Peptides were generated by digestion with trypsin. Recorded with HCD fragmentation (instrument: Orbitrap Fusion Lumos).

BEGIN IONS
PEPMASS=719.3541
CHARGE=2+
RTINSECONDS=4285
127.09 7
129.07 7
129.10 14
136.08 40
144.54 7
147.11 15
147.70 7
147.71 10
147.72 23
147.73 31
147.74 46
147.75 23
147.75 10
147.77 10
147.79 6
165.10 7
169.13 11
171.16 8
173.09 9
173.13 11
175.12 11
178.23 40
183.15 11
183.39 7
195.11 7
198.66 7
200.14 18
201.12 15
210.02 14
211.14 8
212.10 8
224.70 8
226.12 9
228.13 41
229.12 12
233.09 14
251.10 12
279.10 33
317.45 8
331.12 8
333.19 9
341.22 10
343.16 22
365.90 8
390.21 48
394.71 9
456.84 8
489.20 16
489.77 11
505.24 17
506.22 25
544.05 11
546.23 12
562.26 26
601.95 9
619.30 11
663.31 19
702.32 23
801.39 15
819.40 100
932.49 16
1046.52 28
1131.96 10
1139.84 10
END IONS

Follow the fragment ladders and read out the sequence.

The precursor is at m/z 719.3541, its charge is 2+, and its neutral mass is 1436.694 Da.

y series, C-terminal end first, starting from the mass of water plus a proton (19.018):
y1 147.11: +128.09 = K
y2 333.19: +186.08 = W
y3 390.21: +57.02 = G
y4 505.24: +115.03 = a gap consistent with D
y5 562.26: +57.02 = G
y6 663.31: +101.05 = T
y 819.40: +156.09 = tentatively R, or G + V, order unknown
y 932.49: +113.09 = L/I
y 1046.52: +114.03 = N
What is left from the last y ion to MH+: 391.18 = residues left unassigned

b ions, from the N-terminus, starting at a proton (1.007):
b2 279.10: +278.09 = tentatively D + Y, or F + M, or M + M(+15.99), order unknown
b4 506.22: +227.12 = tentatively A + R, or L/I + N, or Q + V, order unknown
b5 619.30: +113.08 = L/I

b 279.10 plus y 1046.52 differs from the neutral mass plus two protons by 113.09 = L/I

Putting the steps together: {278.09}LNL{156.09}TG{115.03}GWK. This is not a full sequence. Leu and Ile weigh the same, so both are written L.

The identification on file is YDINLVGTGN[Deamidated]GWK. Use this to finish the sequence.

YD accounts for the 278.09 gap (calc. 278.090).
VG accounts for the 156.09 gap (calc. 156.090).
N[Deamidated] accounts for the 115.03 gap (calc. 115.027).
Its calculated mass is 1436.694 Da, and the precursor gives 1436.694.

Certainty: firm
What each peak is: 147.11 (y1 +K), 333.19 (y2 +W), 390.21 (y3 +G), 505.24 (y4 +N[Deamidated]), 562.26 (y5 +G), 663.31 (y6 +T), 819.40 (y8 +VG), 932.49 (y9 +L), 1046.52 (y10 +N), 279.10 (b2 +YD), 506.22 (b4 +IN), 619.30 (b5 +L), 129.10 (y1-H2O), 702.32 (y7-H2O), 801.39 (y8-H2O), 489.20 (b4-NH3), 251.10 (a2), 200.14 (int(IN-CO)), 201.12 (int(DI-CO)), 228.13 (int(IN)), 229.12 (int(DI)), 341.22 (int(INL)), 343.16 (int(DIN)), 136.08 (imm. Y)